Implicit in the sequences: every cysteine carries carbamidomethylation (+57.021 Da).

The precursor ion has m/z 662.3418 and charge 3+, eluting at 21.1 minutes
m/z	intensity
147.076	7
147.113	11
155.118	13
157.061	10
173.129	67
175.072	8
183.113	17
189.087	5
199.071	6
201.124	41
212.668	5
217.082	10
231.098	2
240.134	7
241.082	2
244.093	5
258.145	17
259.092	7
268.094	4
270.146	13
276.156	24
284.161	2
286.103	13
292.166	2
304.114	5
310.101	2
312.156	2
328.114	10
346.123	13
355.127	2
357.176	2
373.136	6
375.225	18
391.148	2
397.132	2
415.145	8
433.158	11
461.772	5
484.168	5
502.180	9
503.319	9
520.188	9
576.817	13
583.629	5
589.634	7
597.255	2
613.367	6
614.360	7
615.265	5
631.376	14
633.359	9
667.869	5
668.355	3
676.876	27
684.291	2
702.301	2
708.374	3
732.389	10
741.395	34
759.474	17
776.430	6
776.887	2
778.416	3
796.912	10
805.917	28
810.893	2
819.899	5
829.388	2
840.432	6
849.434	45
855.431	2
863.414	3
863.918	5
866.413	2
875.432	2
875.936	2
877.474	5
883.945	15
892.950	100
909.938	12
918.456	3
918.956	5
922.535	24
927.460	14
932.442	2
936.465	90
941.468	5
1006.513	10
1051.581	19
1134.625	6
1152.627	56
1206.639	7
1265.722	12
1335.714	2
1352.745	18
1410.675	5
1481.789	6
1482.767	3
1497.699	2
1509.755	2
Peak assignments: 147.076 = int(SS-CO), 147.113 = y1, 157.061 = int(SS-H2O), 173.129 = a2, 175.072 = int(SS), 183.113 = b2-H2O, 189.087 = int(SE-CO), 199.071 = int(SE-H2O), 201.124 = b2, 217.082 = int(SE), 231.098 = int(TE), 241.082 = int(EE-H2O), 258.145 = y2-H2O, 259.092 = int(EE), 270.146 = b3-H2O, 276.156 = y2, 286.103 = int(SSE-H2O), 292.166 = int(YK), 304.114 = int(SSE), 328.114 = int(SEE-H2O), 346.123 = int(SEE), 357.176 = b4-H2O, 375.225 = y3, 391.148 = int(SSSE), 433.158 = int(SSEE), 461.772 = y7++, 503.319 = y4, 576.817 = y9++, 613.367 = y5-H2O, 615.265 = b6-H2O, 631.376 = y5, 633.359 = y10++, 667.869 = y11-H2O++, 676.876 = y11++, 702.301 = b7-H2O, 732.389 = y12-H2O++, 741.395 = y12++, 759.474 = y6, 796.912 = y13-H2O++, 805.917 = y13++, 840.432 = y14-H2O++, 849.434 = y14++, 855.431 = b15++, 883.945 = y15-H2O++, 892.950 = y15++, 922.535 = y7, 927.460 = y16-H2O++, 936.465 = y16++, 1051.581 = y8, 1134.625 = y9-H2O, 1152.627 = y9, 1265.722 = y10, 1335.714 = y11-NH3, 1352.745 = y11, 1481.789 = y12
Top hit: LSSSEESITEYKQKVEK
Est. probability: 99%
Calculated mass: 1984.0001 Da
Mass error: +1.8 ppm
Share of listed intensity explained: 82%
Cleavages seen: 16 of 16
Protein match: Beta-casein (CSN2, P05814)
Residues: 22-38
Organism: Homo sapiens
Observed mass: 1984.004 Da

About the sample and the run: Sample species: Homo sapiens. These are HCD spectra.